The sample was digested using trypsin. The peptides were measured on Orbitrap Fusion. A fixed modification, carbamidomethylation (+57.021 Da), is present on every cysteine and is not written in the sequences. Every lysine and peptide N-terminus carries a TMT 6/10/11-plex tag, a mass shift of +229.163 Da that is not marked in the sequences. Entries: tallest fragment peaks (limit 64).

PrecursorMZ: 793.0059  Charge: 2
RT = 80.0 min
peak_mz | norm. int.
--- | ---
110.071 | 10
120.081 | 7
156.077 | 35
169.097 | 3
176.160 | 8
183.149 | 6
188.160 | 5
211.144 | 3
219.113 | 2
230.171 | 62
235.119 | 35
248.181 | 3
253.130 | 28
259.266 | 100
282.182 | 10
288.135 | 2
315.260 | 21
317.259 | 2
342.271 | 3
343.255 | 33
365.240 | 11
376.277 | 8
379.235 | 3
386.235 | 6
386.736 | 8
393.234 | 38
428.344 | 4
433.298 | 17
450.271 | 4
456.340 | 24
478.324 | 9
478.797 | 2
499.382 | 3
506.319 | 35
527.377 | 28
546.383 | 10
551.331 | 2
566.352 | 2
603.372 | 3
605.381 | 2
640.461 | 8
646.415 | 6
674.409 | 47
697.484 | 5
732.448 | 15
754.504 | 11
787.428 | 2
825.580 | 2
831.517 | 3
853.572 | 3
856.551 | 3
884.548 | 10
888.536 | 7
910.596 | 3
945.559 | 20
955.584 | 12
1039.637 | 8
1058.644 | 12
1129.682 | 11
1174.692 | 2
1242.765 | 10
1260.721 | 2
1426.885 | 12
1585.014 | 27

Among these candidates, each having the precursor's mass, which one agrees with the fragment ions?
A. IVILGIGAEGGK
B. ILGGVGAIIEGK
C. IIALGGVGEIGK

Candidate C. Matched fragment ions of the b and y series: 4 for A, 7 for B and 19 for C.

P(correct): 0.99
Peak identities: 376.277 [y1] | 433.298 [y2] | 546.383 [y3] | 732.448 [y5] | 831.517 [y6] | 888.536 [y7] | 945.559 [y8] | 1058.644 [y9] | 1129.682 [y10] | 1242.765 [y11] | 343.255 [b1] | 456.340 [b2] | 527.377 [b3] | 640.461 [b4] | 697.484 [b5] | 754.504 [b6] | 853.572 [b7] | 910.596 [b8] | 1039.637 [b9] | 315.260 [a1] | 428.344 [a2] | 499.382 [a3] | 825.580 [a7] | 1585.014 [precursor] | 230.171 [cleaved tag]